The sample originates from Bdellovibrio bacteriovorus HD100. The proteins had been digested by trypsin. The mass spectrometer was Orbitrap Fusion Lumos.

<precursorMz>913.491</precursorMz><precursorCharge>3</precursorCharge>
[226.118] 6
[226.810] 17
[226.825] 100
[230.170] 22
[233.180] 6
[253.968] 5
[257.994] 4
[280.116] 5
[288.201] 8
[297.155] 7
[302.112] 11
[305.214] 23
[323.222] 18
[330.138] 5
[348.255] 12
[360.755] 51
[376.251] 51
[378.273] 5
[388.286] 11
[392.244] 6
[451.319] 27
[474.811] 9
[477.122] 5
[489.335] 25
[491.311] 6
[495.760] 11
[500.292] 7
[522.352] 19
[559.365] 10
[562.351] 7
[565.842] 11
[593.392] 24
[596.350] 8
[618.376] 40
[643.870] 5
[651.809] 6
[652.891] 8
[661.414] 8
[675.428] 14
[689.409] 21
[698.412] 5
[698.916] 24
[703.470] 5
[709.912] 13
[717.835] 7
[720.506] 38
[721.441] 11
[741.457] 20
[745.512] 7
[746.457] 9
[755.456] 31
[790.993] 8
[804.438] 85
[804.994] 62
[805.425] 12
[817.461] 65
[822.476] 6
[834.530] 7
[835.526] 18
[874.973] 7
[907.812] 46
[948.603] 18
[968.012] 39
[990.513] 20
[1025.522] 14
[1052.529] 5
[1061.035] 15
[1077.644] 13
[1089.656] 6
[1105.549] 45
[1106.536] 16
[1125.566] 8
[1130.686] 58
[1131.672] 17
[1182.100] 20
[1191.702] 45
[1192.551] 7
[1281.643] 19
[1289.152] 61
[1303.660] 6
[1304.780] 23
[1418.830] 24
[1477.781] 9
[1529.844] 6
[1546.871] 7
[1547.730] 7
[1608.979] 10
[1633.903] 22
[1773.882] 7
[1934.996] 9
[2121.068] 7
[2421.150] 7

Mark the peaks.
288.201  y2
302.112  internal-DW
305.214  whole tag
330.138  internal-SQN
348.255  a1
360.755  y3^2
376.251  b1
474.811  y5^2
489.335  b2
596.350  y7^2
618.376  b3
652.891  y8^2
661.414  a4
689.409  b4
703.470  y3-17
709.912  y9^2
720.506  y3
804.438  b5
817.461  y11^2
835.526  y4
874.973  y12^2
907.812  prec-17^3
948.603  y5
968.012  y13^2
990.513  b6
1025.522  y14^2
1052.529  y15-17^2
1061.035  y15^2
1077.644  y6
1105.549  b7
1125.566  y16^2
1182.100  y17^2
1191.702  y7
1192.551  b8
1304.780  y8
1418.830  y9
1529.844  y10-17
1546.871  y10
1547.730  b11
1633.903  y11
1934.996  y13
2121.068  y15

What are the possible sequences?
(+304.21)-ALEADWDSQNINELDK(+304.21)LR
Est. probability: 99%

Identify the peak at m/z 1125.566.
m/z 1125.566 is identified as y16^2, representing the last 16 residues (EADWDSQNINELDKLR), charge 2+.

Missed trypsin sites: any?
No cut occurred after K16, so the count is 1.